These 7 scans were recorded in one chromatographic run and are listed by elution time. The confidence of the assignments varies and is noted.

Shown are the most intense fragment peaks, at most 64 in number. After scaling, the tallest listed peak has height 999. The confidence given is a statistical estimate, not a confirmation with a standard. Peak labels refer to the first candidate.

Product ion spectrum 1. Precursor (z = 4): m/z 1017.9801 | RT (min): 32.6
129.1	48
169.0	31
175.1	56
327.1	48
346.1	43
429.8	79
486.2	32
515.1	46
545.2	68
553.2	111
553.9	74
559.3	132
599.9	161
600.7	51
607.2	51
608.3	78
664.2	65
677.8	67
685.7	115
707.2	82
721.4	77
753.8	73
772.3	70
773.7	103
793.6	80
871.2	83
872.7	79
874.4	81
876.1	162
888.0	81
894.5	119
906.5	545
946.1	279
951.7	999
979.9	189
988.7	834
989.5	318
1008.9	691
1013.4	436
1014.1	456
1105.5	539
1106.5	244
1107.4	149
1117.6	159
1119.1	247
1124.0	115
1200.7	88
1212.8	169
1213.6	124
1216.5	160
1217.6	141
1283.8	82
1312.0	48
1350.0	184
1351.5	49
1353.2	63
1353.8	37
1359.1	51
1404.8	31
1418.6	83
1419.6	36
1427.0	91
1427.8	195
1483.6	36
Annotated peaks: 175.1 = y1; 1008.9 = y8; 1105.5 = y9; 553.2 = y9^2+; 1427.0 = y26^2+; 951.7 = y26^3+; 1117.6 = b11; 559.3 = b11^2+; 1216.5 = b12; 721.4 = b14^2+; 1350.0 = b27^2+; 1418.6 = b28^2+; 1353.8 = y11-NH3; 988.7 = b10 or b29^3+; 1013.4 = p-H2O^4+; 1106.5 = y9 isotope; 1217.6 = b12 isotope
Hits:
#1 TDRAGAEASEEVPQTSLSSARPGTPSDHQPQEATQFER at M+1 (probable)

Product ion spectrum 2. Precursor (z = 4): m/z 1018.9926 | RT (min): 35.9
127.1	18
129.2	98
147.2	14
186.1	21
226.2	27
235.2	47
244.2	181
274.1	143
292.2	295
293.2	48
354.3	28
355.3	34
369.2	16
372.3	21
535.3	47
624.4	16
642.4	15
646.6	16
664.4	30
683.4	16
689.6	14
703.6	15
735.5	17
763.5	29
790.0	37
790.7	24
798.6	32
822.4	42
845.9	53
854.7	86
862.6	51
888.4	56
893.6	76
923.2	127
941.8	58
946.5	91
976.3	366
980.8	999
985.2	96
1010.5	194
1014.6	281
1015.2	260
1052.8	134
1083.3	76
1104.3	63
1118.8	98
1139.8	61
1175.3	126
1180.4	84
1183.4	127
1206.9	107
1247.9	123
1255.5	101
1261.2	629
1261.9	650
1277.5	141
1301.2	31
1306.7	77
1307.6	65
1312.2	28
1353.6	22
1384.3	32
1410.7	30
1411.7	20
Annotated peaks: 147.2 = y1; 244.2 = y2; 372.3 = y3; 535.3 = y4; 822.4 = y7; 893.6 = y8; 1353.6 = y12; 1410.7 = y13; 798.6 = y15^2+; 862.6 = y16^2+; 1052.8 = y20^2+; 1139.8 = y22^2+; 1183.4 = y23^2+; 1247.9 = y24^2+; 923.2 = y27^3+; 1261.2 = y37^3+; 292.2 = b3; 763.5 = b8; 790.0 = b16^2+; 854.7 = b17^2+; 985.2 = b20^2+; 1083.3 = b22^2+; 1118.8 = b23^2+; 1175.3 = b24^2+; 129.2 = y1-H2O; 226.2 = y2-H2O; 354.3 = y3-H2O; 355.3 = y3-NH3; 274.1 = b3-H2O; 976.3 = b20-H2O^2+; 1014.6 = p-H2O^4+; 1411.7 = y13 isotope
Hits:
#1 GPHPSSTVGLEEDSGKESSSPVALKGQGQGFQASAEYQPK at M+1 (possible)
#2 GPHPSSTVGLEEDSGKESSSPVALKGQ(deam)GQGFQASAEYQPK (unlikely)
#3 GPHPSSTVGLEEDSGKESSSPVALKGQGQ(deam)GFQASAEYQPK (unlikely)
#4 GPHPSSTVGLEEDSGKESSSPVALKGQGQGFQ(deam)ASAEYQPK (unlikely)

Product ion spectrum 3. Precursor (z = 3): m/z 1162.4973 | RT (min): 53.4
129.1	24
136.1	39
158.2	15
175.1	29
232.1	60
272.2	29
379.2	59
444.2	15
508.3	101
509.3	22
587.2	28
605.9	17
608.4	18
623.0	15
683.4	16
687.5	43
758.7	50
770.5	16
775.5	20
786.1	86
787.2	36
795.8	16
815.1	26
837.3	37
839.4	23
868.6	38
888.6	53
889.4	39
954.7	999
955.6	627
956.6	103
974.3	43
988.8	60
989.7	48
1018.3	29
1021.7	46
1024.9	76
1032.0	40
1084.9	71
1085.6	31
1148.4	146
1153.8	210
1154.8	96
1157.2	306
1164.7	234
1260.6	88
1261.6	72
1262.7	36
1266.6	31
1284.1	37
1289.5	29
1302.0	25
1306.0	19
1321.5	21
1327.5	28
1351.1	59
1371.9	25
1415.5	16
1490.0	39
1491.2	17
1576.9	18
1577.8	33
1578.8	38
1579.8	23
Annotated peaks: 175.1 = y1; 232.1 = y2; 508.3 = y4; 786.1 = y13^2+; 1302.0 = y21^2+; 1266.6 = b22^2+; 1351.1 = b24^2+; 954.7 = b25^3+; 136.1 = immonium Y; 509.3 = y4 isotope
Hits:
#1 TGYGGGFNERENVEYIEREESDGE(-h2o)YDEFGR (unlikely)
#2 TGYGGGFNERENVEYIEREESDGEYD(-h2o)EFGR (unlikely)
Positional isomers that this scan does not fully resolve.

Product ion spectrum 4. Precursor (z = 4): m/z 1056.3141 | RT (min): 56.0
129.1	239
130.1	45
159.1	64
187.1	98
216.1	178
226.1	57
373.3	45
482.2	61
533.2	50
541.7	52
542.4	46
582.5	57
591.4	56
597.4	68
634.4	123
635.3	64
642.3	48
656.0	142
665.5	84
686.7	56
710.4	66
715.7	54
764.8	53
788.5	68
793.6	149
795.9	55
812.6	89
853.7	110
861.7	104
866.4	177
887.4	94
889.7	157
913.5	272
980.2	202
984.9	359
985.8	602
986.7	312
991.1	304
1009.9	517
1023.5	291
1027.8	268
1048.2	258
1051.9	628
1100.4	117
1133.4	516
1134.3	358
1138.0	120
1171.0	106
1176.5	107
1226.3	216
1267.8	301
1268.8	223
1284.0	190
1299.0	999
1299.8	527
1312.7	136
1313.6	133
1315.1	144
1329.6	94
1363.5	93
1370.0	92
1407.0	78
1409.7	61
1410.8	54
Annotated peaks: 1267.8 = y11; 634.4 = y11^2+; 1299.0 = y23^2+; 866.4 = y23^3+; 1312.7 = y36^3+; 187.1 = b2; 597.4 = b6; 710.4 = b7; 591.4 = b12^2+; 656.0 = b13^2+; 1409.7 = b14; 861.7 = b17^2+; 889.7 = b25^3+; 913.5 = b26^3+; 129.1 = y1-H2O; 159.1 = a2; 482.2 = a5; 1171.0 = y32^3+ or y10; 1268.8 = y11 isotope; 1410.8 = b14 isotope
Hits:
#1 SVVSHSLTTLGVEVSKPPPQHDKIEASEPSFPLHESILK at M+2 (probable)

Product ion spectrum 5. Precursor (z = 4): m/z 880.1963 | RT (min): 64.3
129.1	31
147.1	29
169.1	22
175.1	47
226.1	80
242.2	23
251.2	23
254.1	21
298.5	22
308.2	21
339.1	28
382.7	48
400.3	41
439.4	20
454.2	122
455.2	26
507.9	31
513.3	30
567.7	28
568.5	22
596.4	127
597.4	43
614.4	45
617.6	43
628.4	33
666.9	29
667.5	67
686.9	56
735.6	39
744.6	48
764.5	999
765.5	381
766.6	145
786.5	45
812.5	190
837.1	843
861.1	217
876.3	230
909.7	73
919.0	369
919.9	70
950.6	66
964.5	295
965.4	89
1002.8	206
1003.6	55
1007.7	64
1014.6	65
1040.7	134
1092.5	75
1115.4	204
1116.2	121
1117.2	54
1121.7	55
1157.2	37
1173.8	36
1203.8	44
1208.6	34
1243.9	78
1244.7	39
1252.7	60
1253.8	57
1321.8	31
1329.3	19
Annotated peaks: 596.4 = y6; 667.5 = y7; 764.5 = y8; 439.4 = y9^2+; 1014.6 = y10; 507.9 = y10^2+; 786.5 = y16^2+; 950.6 = y19^2+; 964.5 = y27^3+; 1002.8 = y28^3+; 1040.7 = y29^3+; 400.3 = b4; 513.3 = b5; 628.4 = b6; 744.6 = b13^2+; 1173.8 = b21^2+; 1252.7 = b23^2+; 919.0 = b25^3+; 254.1 = b3-H2O; 1203.8 = b23-H3PO4^2+; 147.1 = a2; 597.4 = y6 isotope; 765.5 = y8 isotope
Hits:
#1 SSPQLDPLRKS(ph)PTMEQAVQTASAHLPAPAPVGR (likely)

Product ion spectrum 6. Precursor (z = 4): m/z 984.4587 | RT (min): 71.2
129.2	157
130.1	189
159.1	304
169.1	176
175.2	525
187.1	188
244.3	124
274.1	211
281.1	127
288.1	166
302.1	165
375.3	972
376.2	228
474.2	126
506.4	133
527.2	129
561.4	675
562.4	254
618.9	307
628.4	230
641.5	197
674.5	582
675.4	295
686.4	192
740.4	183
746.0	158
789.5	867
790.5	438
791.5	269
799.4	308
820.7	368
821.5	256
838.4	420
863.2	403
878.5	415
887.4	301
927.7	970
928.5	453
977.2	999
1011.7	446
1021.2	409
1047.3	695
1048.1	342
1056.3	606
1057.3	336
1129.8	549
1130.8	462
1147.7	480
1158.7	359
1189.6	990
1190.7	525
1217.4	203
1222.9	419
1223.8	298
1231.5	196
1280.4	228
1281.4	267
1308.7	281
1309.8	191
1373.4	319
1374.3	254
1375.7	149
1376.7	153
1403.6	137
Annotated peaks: 175.2 = y1; 274.1 = y2; 375.3 = y3; 561.4 = y4; 281.1 = y4^2+; 674.5 = y5; 789.5 = y6; 1189.6 = y10; 1375.7 = y12; 746.0 = y13^2+; 302.1 = b5^2+; 740.4 = b6; 887.4 = b7; 641.5 = b11^2+; 863.2 = b15^2+; 927.7 = b16^2+; 977.2 = b17^2+; 1056.3 = b19^2+; 1129.8 = b20^2+; 1222.9 = b22^2+; 1280.4 = b23^2+; 1308.7 = b24^2+; 1373.4 = b25^2+; 1011.7 = b28^3+ or b18-H2O^2+; 159.1 = immonium W; 376.2 = y3 isotope; 562.4 = y4 isotope; 675.4 = y5 isotope; 790.5 = y6 isotope; 1190.7 = y10 isotope; 1376.7 = y12 isotope
Hits:
#1 NLHTHHFPSPLSNNQEVSAFGEDGEGDDLDLWTVR at M+1 (likely)
#2 NLHTHHFPSPLSNN(deam)QEVSAFGEDGEGDDLDLWTVR (unlikely)
#3 NLHTHHFPSPLSN(deam)NQEVSAFGEDGEGDDLDLWTVR (unlikely)

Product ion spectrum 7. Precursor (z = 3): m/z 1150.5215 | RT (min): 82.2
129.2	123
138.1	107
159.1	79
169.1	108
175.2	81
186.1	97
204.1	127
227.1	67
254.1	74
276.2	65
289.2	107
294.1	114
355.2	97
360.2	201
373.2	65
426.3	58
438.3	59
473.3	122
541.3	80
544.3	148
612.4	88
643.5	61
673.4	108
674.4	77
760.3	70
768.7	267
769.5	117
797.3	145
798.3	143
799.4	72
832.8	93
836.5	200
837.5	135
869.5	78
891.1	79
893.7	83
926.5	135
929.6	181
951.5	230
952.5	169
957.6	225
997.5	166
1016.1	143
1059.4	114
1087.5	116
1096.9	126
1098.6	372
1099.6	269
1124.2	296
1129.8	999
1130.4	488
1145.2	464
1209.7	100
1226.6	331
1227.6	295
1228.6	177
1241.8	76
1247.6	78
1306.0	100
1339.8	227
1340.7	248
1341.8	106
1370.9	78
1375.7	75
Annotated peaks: 175.2 = y1; 289.2 = y2; 360.2 = y3; 473.3 = y4; 544.3 = y5; 673.4 = y6; 836.5 = y7; 951.5 = y8; 1098.6 = y9; 1226.6 = y10; 1339.8 = y11; 768.7 = y13^2+; 832.8 = y15^2+; 129.2 = b2; 355.2 = b4; 426.3 = b5; 541.3 = b6; 926.5 = b9; 997.5 = b10; 893.7 = b16^2+; 957.6 = b18^2+; 1209.7 = y10-NH3; 159.1 = immonium W; 837.5 = y7 isotope; 952.5 = y8 isotope; 1099.6 = y9 isotope; 1227.6 = y10 isotope
Hits:
#1 AGPEADKEQAWDDEENAGPVLQFDYEALANR at M+1 (unlikely)
#2 AGPEADKEQAWDDEENAGPVLQ(deam)FDYEALANR (unlikely)
#3 AGPEADKEQAWDDEEN(deam)AGPVLQFDYEALANR (unlikely)

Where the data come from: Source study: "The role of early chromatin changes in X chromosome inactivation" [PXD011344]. The biological source of the sample is Mus musculus. Experimental condition: strain: TX1072 female embryonic stem cell line or derived clone; material: embryonic stem cell nuclear extract; extract: anti-FLAG immunoprecipitation, on-bead digest. Proteolytic enzyme: trypsin. Mass spectrometer Orbitrap Fusion, fragmentation HCD. Fragments were measured at unit resolution, so match them within 0.5 m/z.